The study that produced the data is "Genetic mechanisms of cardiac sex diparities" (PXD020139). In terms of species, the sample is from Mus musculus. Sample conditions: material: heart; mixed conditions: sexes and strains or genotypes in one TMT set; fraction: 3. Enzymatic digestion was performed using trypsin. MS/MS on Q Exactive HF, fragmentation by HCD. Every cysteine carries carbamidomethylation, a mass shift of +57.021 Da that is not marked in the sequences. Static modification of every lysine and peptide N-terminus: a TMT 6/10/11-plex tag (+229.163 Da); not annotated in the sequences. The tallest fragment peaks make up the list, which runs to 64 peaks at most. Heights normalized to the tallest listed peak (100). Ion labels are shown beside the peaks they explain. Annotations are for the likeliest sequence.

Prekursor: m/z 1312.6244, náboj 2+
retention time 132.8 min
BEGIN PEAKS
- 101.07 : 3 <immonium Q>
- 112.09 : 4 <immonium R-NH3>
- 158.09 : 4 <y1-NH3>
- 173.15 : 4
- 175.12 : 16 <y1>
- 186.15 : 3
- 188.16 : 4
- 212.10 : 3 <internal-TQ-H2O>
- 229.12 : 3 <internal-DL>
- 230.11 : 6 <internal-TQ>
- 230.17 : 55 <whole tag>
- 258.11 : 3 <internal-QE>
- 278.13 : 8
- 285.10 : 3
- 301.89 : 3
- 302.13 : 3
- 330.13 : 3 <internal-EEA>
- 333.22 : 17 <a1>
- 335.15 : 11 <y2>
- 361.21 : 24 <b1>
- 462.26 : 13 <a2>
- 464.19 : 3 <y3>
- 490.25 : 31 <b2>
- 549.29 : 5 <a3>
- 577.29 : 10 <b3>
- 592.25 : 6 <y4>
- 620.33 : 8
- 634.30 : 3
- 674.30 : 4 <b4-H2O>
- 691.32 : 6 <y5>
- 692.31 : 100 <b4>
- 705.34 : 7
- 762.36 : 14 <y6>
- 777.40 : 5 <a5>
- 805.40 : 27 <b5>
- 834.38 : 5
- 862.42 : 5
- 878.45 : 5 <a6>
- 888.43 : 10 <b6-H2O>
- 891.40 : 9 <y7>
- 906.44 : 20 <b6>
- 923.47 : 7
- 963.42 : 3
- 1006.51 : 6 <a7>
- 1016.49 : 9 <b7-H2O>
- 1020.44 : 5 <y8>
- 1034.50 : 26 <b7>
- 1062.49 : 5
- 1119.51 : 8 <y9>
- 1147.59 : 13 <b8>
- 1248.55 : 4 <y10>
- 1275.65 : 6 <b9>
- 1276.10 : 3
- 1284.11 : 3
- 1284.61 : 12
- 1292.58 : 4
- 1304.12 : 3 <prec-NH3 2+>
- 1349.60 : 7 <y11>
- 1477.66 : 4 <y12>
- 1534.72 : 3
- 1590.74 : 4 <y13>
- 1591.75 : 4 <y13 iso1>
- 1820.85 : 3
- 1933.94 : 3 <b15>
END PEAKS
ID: MESDLTQLQTEVEEAVQECR
Confidence in the match: 99%
Molecular formula: C104[13C]4H179N28[15N]O42S2
Calculated monoisotopic mass: 2623.2308 Da
Intensity explained: 84%
Backbone bonds with an ion: 19 of 19
Protein's organism: Mus musculus
Measured neutral mass: 2623.234 Da
Residues the ladder does not order: none